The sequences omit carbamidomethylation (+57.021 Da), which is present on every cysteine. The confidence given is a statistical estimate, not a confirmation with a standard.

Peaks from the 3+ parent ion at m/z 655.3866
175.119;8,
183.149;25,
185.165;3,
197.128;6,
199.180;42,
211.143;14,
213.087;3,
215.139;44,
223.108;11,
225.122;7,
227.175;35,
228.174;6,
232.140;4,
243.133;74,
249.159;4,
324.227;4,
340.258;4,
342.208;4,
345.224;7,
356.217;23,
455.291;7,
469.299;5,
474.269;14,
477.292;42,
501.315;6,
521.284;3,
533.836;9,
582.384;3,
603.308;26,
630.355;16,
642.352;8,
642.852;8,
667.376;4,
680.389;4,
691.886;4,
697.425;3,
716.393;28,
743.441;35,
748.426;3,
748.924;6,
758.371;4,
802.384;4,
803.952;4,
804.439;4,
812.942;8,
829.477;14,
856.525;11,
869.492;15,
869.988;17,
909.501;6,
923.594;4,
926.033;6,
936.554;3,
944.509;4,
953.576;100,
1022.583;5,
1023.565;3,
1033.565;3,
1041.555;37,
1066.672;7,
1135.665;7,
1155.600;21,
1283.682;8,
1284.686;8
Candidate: ILLELVKNPDILEELGR
Chance of being right: 0.99
PTMs: none; Calculated monoisotopic mass: 1963.1354 Da; Matched intensity: 41%; Cleavages seen: 16 of 16; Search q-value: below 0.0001; Protein match: Coenzyme A biosynthesis bifunctional protein CoaBC (dfp, O66997); Taxon: Aquifex aeolicus; Precursor neutral mass: 1963.138 Da
Peak identities: y1 = 175.119; y2 = 232.140; y3 = 345.224; y4 = 474.269; y5 = 603.308; y6 = 716.393; y7 = 829.477; y8 = 944.509; y9 = 1041.555; y9^2+ = 521.284; y10 = 1155.600; y11 = 1283.682; y11^2+ = 642.352; y12^2+ = 691.886; y13^2+ = 748.426; y14^2+ = 812.942; y15^2+ = 869.492; y16^2+ = 926.033; b2 = 227.175; b3 = 340.258; b4 = 469.299; b5 = 582.384; b8 = 923.594; b10 = 1135.665; y14-H2O^2+ = 803.952; y14-NH3^2+ = 804.439; a2 = 199.180; y11^2+ 13C = 642.852; y15^2+ 13C = 869.988; y11 13C = 1284.686
Likely co-fragmented peptide: ELLPILEQVVR, 2+, precursor 654.90. Ions: b2 = 243.133; b3 = 356.217; y4 = 501.315; y5 = 630.355; y6 = 743.441; y7 = 856.525; y8 = 953.576

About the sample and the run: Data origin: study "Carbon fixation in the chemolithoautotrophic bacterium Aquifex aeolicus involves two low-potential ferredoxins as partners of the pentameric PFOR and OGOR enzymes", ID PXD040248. organism=Aquifex aeolicus. Conditions of this sample: strain: VF5; material: cells; medium: SME mineral medium with H2/CO2 and thiosulfate; time: late exponential phase; extract: soluble fraction. The protease used was trypsin. Spectra from Q Exactive, fragmentation method HCD.